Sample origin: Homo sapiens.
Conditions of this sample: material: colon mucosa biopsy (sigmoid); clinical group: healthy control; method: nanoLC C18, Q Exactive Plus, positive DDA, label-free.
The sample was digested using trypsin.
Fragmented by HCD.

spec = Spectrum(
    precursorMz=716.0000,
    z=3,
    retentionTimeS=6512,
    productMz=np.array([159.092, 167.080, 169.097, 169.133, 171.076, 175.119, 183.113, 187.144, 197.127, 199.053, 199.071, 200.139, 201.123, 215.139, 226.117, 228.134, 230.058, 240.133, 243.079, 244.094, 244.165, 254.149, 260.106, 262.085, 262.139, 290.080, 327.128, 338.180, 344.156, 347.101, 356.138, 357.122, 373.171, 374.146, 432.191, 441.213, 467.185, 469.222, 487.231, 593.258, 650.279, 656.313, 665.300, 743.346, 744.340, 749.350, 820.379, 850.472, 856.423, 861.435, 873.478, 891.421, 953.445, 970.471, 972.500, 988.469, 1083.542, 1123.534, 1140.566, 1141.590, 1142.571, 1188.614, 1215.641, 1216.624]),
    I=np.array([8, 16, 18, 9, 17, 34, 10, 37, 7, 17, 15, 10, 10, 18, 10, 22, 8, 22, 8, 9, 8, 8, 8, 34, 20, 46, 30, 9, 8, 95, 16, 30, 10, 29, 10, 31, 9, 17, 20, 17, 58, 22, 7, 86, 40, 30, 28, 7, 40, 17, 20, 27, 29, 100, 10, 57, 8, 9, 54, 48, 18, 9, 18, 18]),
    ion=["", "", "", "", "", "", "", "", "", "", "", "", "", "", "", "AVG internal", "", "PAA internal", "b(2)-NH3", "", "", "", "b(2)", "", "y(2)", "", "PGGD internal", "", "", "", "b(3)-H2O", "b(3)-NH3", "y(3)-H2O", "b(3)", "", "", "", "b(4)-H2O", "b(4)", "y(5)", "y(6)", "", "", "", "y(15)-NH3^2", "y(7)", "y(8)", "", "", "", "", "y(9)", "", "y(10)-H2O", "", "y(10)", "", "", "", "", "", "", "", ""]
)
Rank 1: QMNIPGGDRSTPAAVGAMEDK picked at isotope +1 - 0.80 / QMNIPGGDR[+0.9840]STPAAVGAMEDK - 0.10
Protein: Testin (TES, Q9UGI8)
Protein positions: 205-225
Protein's organism: Homo sapiens